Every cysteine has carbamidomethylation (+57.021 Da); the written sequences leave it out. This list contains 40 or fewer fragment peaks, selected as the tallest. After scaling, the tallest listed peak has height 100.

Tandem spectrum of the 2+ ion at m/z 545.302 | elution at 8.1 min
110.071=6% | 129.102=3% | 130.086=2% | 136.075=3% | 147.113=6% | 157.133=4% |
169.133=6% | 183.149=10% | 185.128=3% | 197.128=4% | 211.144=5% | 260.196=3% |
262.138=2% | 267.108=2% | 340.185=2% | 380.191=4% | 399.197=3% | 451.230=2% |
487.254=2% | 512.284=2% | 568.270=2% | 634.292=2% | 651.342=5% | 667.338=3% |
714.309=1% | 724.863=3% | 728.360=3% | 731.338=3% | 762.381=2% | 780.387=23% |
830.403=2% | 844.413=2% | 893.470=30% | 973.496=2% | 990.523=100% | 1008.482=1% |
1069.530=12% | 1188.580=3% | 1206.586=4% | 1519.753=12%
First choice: VPLENNYLK [secure, 99%]
Explained intensity: 75%
Bond coverage: 7 of 8
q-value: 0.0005
Neutral mass: 1088.589 Da
Residues the ladder does not order: none
Assignments:
147.113  y1
260.196  y2
651.342  y5
780.387  y6
893.470  y7
990.523  y8
197.128  b2
667.338  b6
830.403  b7
129.102  y1-18
130.086  y1-17
762.381  y6-18
973.496  y8-17
487.254  y8-17^2+
169.133  a2
183.149  internal-PL-28
211.144  internal-PL
340.185  internal-PLE
568.270  internal-PLENN
731.338  internal-PLENNY
136.075  immonium Y

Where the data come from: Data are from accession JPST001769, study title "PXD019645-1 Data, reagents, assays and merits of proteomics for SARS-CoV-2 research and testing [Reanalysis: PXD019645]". Enzyme used for proteolysis: trypsin. Acquired on Orbitrap Fusion Lumos.